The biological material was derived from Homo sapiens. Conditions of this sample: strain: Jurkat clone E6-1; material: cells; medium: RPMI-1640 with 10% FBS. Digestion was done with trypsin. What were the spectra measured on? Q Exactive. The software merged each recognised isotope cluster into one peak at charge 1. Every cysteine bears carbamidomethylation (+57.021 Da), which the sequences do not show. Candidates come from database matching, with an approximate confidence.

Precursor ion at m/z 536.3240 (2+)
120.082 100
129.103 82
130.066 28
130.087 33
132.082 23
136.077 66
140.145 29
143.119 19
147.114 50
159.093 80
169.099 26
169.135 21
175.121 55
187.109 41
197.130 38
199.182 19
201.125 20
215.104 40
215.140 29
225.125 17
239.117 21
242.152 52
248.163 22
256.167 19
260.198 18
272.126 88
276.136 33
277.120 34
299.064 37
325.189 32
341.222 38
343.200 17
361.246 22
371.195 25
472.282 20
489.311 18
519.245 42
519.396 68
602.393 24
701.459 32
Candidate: VDGVVIQLTK
Confidence: confident, 99%
PTMs: none
Formula: C48H86N12O15
Monoisotopic mass: 1070.6336 Da
Mass error: -0.1 ppm
Backbone bonds with an ion: 8 of 9
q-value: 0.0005
Protein match: Mucin-5AC (MUC5AC, P98088)
Residues: 140-149
Fragment assignments: y1 at 147.114 | y2 at 248.163 | y3 at 361.246 | y4 at 489.311 | y5 at 602.393 | y6 at 701.459 | b2 at 215.104 | b3 at 272.126 | b4 at 371.195 | y1-H2O at 129.103 | y1-NH3 at 130.087 | y4-NH3 at 472.282 | a2 at 187.109 | a4 at 343.200 | int. GVV at 256.167 | int. VIQ at 341.222